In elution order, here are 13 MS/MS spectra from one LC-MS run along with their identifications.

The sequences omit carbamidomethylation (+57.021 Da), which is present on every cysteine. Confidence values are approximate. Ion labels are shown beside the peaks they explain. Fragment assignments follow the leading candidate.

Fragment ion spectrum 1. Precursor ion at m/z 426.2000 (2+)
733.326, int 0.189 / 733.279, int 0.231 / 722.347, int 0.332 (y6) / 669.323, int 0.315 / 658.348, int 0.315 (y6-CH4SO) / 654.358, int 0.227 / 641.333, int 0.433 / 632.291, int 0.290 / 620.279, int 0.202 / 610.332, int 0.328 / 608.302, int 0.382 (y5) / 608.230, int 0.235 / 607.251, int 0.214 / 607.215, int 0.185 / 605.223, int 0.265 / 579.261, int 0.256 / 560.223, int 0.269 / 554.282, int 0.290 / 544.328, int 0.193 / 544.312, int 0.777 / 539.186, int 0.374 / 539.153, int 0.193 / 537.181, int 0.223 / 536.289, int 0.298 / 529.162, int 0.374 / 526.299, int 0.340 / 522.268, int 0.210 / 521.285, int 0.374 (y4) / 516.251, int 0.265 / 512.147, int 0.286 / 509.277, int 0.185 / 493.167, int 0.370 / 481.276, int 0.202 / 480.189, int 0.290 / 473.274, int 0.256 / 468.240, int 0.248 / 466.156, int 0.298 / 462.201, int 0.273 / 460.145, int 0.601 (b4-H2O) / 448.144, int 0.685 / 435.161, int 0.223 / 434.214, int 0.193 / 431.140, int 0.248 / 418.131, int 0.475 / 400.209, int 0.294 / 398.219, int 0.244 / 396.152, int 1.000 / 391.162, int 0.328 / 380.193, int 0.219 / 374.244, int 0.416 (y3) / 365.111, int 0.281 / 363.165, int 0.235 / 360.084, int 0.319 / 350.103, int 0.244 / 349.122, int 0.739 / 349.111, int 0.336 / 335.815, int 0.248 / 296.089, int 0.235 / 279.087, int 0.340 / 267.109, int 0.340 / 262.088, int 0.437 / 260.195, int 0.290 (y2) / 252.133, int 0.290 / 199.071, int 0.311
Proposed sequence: ENSM(ox)NIK
Match confidence: 0.90

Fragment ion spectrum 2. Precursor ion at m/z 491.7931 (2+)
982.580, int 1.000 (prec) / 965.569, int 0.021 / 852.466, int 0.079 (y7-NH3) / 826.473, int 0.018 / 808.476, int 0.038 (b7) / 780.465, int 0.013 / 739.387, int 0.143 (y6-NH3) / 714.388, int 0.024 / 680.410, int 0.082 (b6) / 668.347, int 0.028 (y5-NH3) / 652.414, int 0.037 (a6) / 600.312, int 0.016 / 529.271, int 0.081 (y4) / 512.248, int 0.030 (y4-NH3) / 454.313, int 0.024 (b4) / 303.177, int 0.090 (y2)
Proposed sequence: IIARPEQR
Match confidence: 0.90

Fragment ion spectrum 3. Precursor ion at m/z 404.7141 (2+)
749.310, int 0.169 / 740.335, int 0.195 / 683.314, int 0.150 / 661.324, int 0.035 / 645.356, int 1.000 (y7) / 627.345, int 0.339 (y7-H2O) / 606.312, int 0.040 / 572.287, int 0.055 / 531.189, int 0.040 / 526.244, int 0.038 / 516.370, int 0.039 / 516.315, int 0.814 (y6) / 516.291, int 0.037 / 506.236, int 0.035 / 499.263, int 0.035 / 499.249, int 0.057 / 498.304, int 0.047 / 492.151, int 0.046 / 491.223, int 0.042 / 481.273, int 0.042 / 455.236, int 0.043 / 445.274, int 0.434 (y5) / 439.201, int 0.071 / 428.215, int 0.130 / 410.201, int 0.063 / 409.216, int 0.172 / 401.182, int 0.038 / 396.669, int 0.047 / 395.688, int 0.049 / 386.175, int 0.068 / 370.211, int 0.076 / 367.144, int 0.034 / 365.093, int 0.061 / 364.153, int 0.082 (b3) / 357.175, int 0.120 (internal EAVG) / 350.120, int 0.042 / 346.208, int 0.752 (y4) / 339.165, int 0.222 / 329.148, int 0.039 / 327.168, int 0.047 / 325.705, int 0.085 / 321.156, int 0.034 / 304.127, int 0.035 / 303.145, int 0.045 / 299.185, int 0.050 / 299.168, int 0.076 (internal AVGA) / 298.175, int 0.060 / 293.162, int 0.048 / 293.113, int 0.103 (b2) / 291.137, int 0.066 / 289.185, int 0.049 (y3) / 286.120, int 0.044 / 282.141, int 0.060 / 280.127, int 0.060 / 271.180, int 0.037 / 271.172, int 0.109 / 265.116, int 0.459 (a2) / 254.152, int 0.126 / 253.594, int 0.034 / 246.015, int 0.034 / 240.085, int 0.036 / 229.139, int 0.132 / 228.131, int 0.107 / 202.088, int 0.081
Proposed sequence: YEAVGAAK
Match confidence: 0.99

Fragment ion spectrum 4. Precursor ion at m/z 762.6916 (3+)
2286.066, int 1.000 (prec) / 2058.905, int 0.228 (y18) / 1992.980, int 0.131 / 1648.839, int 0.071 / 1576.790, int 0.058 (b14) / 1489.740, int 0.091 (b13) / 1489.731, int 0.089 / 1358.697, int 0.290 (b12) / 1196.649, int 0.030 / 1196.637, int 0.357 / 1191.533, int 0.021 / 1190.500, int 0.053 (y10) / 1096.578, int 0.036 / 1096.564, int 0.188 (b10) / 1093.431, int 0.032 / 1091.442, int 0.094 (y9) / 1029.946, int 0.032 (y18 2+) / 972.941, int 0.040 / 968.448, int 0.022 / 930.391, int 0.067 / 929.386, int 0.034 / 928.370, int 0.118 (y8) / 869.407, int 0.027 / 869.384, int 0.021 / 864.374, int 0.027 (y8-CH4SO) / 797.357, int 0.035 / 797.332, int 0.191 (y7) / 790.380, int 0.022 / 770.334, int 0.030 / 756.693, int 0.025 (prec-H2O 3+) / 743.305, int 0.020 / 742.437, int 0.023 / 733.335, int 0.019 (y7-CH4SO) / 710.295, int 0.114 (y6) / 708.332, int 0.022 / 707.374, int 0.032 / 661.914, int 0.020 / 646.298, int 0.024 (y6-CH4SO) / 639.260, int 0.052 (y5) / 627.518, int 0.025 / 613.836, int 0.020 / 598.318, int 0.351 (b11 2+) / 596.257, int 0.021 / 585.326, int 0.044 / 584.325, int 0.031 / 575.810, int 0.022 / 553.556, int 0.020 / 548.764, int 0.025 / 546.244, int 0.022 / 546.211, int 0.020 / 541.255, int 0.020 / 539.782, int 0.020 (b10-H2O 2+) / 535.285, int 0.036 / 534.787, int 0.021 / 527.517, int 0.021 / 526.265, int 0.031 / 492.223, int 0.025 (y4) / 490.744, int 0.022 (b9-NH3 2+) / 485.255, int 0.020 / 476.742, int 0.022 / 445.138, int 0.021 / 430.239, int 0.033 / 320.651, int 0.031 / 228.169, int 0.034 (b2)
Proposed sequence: VKDGKPQDEVVYMSAM(ox)EESK
Match confidence: 0.90

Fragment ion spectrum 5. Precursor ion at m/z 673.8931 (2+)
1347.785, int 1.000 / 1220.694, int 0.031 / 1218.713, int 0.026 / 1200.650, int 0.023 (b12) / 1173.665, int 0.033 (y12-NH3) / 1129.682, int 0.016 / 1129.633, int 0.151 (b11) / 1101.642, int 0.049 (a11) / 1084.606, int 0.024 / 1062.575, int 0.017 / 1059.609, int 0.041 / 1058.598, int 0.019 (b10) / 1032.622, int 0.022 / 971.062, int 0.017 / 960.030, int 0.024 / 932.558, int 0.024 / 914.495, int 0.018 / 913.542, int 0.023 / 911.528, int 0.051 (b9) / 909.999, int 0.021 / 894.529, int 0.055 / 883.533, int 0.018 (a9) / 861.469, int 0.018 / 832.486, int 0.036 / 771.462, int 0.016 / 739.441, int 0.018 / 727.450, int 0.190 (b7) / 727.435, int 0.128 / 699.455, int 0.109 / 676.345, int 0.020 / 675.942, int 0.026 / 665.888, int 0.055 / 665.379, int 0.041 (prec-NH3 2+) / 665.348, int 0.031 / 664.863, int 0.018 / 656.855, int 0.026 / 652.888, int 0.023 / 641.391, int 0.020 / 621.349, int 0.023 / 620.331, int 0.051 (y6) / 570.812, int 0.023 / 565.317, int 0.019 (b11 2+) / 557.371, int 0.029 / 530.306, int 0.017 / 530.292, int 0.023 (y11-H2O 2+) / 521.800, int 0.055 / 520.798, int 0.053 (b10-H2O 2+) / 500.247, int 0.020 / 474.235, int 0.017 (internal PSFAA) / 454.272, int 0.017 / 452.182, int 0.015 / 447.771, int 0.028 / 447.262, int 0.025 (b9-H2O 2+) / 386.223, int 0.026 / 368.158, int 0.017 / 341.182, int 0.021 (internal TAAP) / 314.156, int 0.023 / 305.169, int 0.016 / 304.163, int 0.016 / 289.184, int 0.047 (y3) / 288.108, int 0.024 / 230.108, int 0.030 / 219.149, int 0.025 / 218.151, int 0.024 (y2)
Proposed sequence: RLTLTAAPSFAAK
Match confidence: 0.90

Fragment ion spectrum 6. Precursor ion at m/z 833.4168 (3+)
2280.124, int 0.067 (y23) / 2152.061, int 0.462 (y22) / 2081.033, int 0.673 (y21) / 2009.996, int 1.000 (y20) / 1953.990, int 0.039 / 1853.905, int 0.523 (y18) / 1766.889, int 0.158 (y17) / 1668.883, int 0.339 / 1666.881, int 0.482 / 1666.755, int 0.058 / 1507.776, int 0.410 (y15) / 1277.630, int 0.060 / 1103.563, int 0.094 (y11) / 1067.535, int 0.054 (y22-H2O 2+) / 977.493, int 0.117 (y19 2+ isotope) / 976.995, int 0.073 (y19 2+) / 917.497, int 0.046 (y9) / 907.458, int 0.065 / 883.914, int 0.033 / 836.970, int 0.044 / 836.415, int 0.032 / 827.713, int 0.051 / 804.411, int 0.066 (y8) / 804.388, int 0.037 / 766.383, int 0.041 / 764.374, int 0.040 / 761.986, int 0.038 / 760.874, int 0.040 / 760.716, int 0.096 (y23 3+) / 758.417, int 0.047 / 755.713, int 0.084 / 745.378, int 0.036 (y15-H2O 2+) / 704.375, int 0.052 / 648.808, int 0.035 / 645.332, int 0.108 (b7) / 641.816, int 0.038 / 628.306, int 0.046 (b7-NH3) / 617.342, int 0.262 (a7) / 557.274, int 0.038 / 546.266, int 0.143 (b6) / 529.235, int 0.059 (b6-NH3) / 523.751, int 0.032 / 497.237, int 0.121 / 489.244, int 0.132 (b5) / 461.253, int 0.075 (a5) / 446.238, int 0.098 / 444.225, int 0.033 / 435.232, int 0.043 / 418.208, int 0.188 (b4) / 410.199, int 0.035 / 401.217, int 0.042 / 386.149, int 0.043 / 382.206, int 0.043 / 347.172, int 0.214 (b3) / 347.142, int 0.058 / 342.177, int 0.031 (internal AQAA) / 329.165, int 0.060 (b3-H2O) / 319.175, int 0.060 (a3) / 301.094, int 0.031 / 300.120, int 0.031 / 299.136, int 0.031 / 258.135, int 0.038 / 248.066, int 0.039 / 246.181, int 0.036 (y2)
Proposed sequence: FAQAAGVSCVPGHIGEIADTAEAVK
Match confidence: 0.99

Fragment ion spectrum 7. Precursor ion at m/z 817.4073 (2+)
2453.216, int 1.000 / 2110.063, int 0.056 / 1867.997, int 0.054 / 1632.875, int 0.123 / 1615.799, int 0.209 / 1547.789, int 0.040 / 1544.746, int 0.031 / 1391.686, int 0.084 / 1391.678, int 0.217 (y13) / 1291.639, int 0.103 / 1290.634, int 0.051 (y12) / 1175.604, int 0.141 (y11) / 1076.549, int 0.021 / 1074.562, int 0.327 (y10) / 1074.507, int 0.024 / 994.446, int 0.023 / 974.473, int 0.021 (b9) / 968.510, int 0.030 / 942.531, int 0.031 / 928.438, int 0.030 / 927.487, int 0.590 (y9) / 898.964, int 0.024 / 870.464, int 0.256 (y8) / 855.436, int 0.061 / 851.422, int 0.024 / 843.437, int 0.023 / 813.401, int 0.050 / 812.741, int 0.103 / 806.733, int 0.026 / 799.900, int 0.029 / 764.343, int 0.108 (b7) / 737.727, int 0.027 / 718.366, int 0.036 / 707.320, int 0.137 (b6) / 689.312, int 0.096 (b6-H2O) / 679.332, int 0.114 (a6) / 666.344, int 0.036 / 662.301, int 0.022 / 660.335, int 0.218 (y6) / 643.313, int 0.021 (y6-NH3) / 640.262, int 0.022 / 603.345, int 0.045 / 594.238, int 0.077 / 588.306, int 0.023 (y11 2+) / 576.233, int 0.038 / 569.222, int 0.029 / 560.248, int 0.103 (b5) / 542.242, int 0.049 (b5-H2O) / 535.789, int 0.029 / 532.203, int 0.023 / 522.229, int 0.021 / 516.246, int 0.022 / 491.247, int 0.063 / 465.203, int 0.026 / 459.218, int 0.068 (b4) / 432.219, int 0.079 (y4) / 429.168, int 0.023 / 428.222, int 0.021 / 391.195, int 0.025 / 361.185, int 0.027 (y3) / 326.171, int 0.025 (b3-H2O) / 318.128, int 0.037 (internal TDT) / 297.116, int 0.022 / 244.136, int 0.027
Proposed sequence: IETDTFGPIEVAADR
Match confidence: 0.99
Another precursor seems to contribute: EDVNQAIHSYGGITLHDVITDR [z=3] - y3 391.195, y5 603.345, y7 855.436, y8 968.510, y19 2110.063

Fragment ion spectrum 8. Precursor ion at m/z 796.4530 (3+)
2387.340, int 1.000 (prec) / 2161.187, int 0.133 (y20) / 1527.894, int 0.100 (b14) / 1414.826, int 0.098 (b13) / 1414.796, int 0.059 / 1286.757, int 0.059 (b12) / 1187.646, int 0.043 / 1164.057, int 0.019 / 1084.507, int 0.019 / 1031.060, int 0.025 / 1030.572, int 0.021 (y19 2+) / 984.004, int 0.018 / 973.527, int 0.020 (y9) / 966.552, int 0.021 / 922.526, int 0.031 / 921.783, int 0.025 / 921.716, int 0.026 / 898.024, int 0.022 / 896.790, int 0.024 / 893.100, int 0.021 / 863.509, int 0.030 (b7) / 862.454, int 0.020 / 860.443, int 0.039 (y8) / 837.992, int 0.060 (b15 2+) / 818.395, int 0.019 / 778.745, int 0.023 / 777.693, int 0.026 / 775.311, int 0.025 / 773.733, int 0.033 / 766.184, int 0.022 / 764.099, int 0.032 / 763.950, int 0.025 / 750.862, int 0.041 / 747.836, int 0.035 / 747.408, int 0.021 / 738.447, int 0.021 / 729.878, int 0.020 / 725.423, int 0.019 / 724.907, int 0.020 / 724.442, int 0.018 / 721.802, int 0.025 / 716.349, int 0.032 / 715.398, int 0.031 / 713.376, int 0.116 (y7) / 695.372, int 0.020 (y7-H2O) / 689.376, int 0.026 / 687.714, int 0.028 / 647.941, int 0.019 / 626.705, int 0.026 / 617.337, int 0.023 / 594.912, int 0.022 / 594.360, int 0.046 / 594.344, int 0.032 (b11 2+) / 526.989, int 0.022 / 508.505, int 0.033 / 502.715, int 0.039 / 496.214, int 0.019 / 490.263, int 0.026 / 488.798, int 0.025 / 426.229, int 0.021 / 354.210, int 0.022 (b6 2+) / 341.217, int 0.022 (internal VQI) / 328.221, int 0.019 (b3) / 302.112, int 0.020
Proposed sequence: LLTEHLRPLGGVQIFPAPTAEK
Match confidence: 0.90

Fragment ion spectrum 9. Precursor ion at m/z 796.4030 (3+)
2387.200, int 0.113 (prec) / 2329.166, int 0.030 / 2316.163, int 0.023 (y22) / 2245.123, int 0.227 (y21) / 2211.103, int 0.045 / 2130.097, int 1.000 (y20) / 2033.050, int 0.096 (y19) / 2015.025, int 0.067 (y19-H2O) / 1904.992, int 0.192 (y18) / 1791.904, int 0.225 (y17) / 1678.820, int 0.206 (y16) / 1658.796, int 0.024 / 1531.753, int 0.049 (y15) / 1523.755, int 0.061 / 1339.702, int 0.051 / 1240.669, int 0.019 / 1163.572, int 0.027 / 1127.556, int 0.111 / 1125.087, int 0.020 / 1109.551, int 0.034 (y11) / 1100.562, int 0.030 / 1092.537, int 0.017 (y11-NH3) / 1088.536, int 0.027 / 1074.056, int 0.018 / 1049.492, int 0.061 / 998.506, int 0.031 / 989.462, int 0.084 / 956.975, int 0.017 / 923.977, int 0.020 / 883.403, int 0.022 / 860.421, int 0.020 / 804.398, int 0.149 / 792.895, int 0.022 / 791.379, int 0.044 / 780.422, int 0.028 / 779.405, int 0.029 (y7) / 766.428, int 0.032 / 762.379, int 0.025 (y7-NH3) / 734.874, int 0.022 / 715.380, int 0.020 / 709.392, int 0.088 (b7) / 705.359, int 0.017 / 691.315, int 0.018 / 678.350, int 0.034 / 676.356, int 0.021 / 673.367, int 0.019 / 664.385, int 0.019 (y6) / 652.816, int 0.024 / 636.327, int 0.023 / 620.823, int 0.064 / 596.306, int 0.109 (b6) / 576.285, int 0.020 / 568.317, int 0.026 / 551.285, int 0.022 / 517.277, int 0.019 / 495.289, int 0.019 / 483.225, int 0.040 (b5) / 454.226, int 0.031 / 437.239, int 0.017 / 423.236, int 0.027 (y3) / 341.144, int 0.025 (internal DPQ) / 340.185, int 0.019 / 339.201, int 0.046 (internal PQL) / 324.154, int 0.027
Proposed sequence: AADPQLIFVEHGSSGVDGLAFTR
Match confidence: 0.99

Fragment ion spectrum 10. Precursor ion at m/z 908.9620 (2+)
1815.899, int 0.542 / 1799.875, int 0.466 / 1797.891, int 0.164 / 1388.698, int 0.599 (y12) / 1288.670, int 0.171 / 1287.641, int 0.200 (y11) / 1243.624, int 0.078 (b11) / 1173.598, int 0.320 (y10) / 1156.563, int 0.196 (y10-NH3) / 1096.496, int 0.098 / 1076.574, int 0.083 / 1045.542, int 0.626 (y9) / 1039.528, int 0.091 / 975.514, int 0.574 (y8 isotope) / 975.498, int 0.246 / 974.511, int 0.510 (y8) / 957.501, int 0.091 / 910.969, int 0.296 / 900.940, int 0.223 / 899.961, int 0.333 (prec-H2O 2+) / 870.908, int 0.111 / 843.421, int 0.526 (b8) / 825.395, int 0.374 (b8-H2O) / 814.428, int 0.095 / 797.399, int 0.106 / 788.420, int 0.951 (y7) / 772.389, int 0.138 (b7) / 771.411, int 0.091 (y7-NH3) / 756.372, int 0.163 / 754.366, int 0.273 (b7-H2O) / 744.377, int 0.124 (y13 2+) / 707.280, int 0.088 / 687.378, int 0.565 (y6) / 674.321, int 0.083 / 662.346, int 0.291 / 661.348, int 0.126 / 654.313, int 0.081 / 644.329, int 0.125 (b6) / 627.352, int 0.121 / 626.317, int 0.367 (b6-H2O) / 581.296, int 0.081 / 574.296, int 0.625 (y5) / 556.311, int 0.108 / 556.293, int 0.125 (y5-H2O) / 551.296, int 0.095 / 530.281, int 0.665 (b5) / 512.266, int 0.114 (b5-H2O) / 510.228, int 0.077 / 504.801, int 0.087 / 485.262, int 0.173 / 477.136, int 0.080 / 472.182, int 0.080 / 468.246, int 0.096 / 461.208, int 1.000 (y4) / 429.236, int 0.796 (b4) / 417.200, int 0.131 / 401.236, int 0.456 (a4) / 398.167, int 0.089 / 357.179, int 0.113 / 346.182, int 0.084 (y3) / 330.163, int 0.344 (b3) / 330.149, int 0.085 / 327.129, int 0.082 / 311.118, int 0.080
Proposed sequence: TDLVTNQAWTLIDNGR
Match confidence: 0.99

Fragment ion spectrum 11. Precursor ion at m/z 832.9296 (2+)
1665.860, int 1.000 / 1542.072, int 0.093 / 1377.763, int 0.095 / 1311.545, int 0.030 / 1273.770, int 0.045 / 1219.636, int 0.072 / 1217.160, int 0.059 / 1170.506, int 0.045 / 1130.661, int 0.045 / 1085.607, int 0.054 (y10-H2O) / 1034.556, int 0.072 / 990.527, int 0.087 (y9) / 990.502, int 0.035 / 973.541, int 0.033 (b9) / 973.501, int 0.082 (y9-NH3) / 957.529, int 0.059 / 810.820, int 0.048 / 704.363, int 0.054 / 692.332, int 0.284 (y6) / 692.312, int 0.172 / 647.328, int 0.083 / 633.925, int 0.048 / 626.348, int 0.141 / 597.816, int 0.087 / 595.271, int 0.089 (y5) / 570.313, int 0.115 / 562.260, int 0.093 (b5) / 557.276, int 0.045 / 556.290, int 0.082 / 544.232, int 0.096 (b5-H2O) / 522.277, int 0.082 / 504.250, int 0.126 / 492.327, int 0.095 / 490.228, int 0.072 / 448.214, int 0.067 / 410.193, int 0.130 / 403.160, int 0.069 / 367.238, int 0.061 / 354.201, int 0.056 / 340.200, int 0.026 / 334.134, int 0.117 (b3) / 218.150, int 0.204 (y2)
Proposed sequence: GFEIDLGKLPFDDAK
Match confidence: 0.90

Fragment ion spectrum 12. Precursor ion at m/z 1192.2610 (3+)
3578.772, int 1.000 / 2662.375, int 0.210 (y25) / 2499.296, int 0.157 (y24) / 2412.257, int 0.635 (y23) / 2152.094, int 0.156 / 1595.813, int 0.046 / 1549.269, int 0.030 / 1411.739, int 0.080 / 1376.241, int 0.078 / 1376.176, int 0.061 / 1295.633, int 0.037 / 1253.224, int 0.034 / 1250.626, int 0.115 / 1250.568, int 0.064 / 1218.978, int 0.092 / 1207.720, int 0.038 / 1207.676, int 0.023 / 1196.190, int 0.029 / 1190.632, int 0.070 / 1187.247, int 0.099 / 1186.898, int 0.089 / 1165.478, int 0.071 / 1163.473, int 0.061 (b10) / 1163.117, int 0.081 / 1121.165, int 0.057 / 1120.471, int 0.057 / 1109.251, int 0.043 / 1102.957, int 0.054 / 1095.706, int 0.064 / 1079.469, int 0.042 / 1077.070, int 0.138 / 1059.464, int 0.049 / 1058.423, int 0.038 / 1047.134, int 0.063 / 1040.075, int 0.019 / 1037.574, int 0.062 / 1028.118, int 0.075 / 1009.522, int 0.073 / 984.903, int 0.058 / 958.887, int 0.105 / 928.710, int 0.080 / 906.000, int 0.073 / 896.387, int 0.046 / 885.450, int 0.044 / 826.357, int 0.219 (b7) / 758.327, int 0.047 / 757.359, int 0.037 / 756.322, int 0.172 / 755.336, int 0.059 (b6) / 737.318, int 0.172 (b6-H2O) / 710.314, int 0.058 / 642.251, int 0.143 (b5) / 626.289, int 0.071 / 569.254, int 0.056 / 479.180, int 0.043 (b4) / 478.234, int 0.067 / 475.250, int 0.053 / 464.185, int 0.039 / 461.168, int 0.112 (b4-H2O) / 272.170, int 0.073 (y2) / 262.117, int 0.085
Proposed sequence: EAYDYIASYSPYDNIGPKPYPAILATGGLSDPR
Match confidence: 0.90

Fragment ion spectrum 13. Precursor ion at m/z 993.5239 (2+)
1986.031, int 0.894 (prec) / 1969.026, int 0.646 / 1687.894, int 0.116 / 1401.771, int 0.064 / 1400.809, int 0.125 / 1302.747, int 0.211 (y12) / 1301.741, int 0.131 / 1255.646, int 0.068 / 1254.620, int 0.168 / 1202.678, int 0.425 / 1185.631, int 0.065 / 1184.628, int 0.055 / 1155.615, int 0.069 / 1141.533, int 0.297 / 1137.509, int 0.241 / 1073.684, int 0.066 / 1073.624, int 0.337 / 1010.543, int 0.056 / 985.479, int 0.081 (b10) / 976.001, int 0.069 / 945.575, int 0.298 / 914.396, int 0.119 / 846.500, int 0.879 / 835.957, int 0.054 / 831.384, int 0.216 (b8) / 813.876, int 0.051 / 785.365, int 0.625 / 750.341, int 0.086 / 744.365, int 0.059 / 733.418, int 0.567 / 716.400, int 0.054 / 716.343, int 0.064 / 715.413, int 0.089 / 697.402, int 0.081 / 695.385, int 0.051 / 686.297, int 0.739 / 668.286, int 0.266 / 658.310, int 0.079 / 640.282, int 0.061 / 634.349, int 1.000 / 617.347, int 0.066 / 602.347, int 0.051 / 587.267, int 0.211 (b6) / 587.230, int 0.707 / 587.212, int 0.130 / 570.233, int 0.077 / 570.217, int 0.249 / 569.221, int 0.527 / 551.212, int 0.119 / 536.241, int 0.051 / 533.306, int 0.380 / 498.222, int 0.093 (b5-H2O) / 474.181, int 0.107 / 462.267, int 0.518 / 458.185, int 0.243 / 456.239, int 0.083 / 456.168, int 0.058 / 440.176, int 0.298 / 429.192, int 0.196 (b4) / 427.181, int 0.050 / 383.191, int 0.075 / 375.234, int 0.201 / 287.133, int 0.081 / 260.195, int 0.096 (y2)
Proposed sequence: IADESAPFPGVVEVLSDLK
Match confidence: 0.90

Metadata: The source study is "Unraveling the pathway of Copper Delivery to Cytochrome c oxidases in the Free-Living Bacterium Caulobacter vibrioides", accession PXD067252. organism=Caulobacter vibrioides NA1000. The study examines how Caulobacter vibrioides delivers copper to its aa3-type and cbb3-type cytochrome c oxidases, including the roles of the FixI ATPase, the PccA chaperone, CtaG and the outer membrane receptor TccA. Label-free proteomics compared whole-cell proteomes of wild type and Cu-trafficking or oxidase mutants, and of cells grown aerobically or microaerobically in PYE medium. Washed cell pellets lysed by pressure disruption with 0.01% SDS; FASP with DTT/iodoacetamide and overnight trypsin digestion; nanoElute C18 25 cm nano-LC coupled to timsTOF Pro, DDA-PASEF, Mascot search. Conditions of this sample: strain: NA1000; material: whole cells. Enzyme: trypsin. MS/MS acquired on timsTOF Pro.